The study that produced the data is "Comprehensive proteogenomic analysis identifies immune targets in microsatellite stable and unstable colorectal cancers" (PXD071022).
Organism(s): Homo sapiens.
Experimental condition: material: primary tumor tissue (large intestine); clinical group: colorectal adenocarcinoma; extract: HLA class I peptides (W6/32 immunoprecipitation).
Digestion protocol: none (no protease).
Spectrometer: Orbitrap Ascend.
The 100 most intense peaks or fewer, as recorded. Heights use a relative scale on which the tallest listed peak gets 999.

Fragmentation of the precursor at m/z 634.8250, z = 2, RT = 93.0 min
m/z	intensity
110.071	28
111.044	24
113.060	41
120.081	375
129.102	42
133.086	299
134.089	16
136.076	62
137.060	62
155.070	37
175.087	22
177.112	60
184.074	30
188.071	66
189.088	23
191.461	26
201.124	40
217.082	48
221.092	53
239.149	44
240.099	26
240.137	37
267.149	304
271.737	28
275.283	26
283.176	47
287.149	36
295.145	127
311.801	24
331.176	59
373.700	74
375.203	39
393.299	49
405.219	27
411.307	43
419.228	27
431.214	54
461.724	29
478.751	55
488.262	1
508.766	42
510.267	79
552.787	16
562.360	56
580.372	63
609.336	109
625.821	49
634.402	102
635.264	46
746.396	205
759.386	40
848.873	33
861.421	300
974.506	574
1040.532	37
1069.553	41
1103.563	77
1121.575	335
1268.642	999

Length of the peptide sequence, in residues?
Residue count: 10.

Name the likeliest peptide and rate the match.
FFLDHVRTSF
Match confidence: very high

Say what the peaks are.
110.071 [immonium H], 120.081 [immonium F], 189.088 [int(TS)], 267.149 [a(2)], 295.145 [b(2)], 373.700 [y(6)(2+)], 431.214 [y(7)(2+)], 478.751 [y(8)-H2O(2+)], 508.766 [b(8)(2+)], 510.267 [y(4)], 609.336 [y(5)], 625.821 [precursor-H2O(2+)], 746.396 [y(6)], 759.386 [b(6)], 861.421 [y(7)], 974.506 [y(8)], 1103.563 [b(9)], 1121.575 [y(9)], 1268.642 [precursor]

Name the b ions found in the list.
b2, b6, b8 and b9.

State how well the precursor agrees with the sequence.
The calculated m/z is 634.8248, so the error is +0.4 ppm.

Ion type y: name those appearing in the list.
y4, y5, y6, y7, y8 and y9.